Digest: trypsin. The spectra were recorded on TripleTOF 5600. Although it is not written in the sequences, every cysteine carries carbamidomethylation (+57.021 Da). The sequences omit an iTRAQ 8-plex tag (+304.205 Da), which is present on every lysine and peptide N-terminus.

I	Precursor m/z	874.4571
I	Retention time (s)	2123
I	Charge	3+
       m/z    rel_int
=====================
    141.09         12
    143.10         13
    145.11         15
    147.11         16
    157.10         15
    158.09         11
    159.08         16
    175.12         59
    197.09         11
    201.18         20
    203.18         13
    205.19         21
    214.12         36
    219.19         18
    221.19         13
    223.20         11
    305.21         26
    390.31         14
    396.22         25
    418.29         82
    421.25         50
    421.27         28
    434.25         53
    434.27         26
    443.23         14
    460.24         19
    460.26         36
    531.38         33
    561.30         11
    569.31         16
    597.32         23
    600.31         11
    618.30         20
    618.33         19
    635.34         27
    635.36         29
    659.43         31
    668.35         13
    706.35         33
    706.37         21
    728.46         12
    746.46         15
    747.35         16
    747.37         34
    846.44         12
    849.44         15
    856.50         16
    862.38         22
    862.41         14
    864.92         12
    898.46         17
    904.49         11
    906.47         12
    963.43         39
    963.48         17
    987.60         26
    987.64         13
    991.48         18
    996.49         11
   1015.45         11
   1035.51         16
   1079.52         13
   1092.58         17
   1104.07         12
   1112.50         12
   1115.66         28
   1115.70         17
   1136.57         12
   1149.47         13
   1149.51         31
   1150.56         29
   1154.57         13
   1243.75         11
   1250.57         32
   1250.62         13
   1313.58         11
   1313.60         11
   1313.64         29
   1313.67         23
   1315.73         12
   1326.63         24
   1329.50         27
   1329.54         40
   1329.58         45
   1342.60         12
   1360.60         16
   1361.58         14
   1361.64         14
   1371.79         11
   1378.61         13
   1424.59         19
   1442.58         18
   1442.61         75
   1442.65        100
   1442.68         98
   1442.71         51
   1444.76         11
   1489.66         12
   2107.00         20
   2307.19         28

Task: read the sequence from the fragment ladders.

From precursor m/z 874.4571 and charge 3+, the neutral mass comes to 2620.349 Da.

y ladder (C-terminus first), start = water + proton (19.018):
y1 175.12: +156.10 = R
y ion 561.30: +386.18 = an open gap
y ion 618.33: +57.03 = G
y ion 747.37: +129.04 = E
y ion 862.38: +115.01 = D
y ion 963.43: +101.05 = T
y ion 1149.51: +186.08 = W
y ion 1250.57: +101.06 = T
y ion 1378.61: +128.04 = Q
Subtracting the last y ion from MH+: 1242.75 = an open gap

b ions in order from the N-terminus, measured from a proton (1.007):
b1 418.29: +417.28 = L/I with the terminal +304.21
b2 531.38: +113.09 = L/I
b3 659.43: +128.05 = Q
b4 746.46: +87.03 = S
b6 987.60: +241.14 = a mass that would fit L/I + Q
b7 1115.66: +128.06 = Q
b9 1371.79: +256.13 = a gap consistent with Q + Q

Between the cleavages of b 1115.66 and y 1378.61, by the precursor mass: 128.09 = Q

Partial sequence: LLQS{241.14}QQQTWTDEG{386.18}R. Mass does not tell L from I, so L stands for either.

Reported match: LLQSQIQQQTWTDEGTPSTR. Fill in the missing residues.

241.14 Da is QI, whose residues add up to 241.143.
386.18 Da is TPST, whose residues add up to 386.180.
Its calculated mass is 2620.340 Da, and the precursor gives 2620.349.

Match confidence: confident, 99%
Fragment annotation: 175.12 y1+; 561.30 y5+; 618.33 y6+; 747.37 y7+; 862.38 y8+; 963.43 y9+; 1149.51 y10+; 1250.57 y11+; 1378.61 y12+; 418.29 b1+; 531.38 b2+; 659.43 b3+; 746.46 b4+; 987.60 b6+; 1115.66 b7+; 1243.75 b8+; 1371.79 b9+; 443.23 y4-NH3+; 600.31 y6-H2O+; 1360.60 y12-H2O+; 1361.58 y12-NH3+; 1489.66 y13-NH3+; 728.46 b4-H2O+; 856.50 b5-H2O+; 390.31 a1+; 305.21 intact tag